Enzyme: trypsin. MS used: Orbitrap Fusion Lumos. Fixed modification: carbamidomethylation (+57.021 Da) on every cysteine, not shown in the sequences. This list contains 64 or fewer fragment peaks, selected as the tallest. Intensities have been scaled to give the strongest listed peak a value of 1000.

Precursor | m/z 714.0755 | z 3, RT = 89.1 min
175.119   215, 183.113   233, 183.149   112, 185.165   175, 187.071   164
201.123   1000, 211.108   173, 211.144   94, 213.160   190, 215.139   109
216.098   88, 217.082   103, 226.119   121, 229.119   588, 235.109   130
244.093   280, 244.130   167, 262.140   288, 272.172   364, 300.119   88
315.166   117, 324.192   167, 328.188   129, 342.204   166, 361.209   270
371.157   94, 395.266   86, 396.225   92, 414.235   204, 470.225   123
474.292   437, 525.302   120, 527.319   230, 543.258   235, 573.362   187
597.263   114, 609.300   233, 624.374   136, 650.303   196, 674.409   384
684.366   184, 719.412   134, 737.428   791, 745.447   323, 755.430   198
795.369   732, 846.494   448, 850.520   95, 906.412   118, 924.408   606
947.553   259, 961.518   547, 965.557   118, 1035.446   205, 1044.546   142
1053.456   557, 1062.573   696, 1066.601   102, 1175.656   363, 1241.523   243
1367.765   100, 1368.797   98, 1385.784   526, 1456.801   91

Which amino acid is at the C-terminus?
Lysine (K)

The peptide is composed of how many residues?
Number of residues: 20.

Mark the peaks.
201.123 is a2; 737.428 is b7-H2O; 1062.573 is y10; 229.119 is b2; 961.518 is y9; 1385.784 is y13; 846.494 is y8; 474.292 is y4; 674.409 is y6; 1175.656 is y11; 745.447 is y7; 262.140 is y2; 361.209 is y3; 947.553 is b9-H2O; 414.235 is int. VDKA; 755.430 is b7; 213.160 is int. VI; 573.362 is y5; 185.165 is int. VI-CO; 211.108 is b2-H2O; 324.192 is b3-H2O; 244.130 is y2-H2O; 342.204 is b3; 328.188 is int. IVD; 965.557 is b9; 315.166 is int. DKA; 183.149 is int. PI-CO; 215.139 is int. LT; 217.082 is int. TD; 1367.765 is y13-H2O; 211.144 is int. PI; 395.266 is int. APIL

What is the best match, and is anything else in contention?
EVIVDKAPILTDTATVLVDK
Confidence: 99%
Runners-up: none